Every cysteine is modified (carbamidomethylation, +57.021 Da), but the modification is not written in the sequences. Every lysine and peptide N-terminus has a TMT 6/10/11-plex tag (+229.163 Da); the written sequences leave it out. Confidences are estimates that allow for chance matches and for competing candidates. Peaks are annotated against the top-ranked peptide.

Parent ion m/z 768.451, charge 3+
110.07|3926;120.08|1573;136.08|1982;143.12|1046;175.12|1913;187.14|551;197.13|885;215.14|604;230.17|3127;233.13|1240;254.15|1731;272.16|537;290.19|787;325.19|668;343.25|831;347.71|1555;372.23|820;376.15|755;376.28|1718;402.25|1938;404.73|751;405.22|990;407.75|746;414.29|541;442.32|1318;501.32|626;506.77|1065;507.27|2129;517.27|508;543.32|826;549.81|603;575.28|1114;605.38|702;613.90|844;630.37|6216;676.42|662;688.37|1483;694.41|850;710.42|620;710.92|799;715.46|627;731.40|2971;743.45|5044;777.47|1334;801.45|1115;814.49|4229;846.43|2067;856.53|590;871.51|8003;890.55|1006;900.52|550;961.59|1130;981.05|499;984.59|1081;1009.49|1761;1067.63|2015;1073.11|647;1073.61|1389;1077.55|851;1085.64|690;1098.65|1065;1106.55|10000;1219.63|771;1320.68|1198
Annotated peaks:
175.12  y1
1077.55  y9
981.05  y15++
343.25  b1
613.90  b7++
605.38  b7-NH3++
230.17  cleaved tag
Suggested sequence: IILNKADNLATQMLMR
How sure: tentative, 60%
Likely also present: ALSEIAGITLPYDTLDQVR, 3+, precursor 768.76. Ions: y3 402.25, b2 414.29, b3 501.32, y4 517.27, b4 630.37, y6 731.40, b5 743.45, b6 814.49, y7 846.43, b7 871.51, b8 984.59, y8 1009.49, b9 1085.64, y9 1106.55, y10 1219.63, y11 1320.68

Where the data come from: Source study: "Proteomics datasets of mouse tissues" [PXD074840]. The biological material was derived from Mus musculus. Recorded for this sample: strain: C57BL/6N; sex: male and female mixed in TMT set. Enzyme: trypsin. Acquired on Orbitrap Exploris 240 with HCD.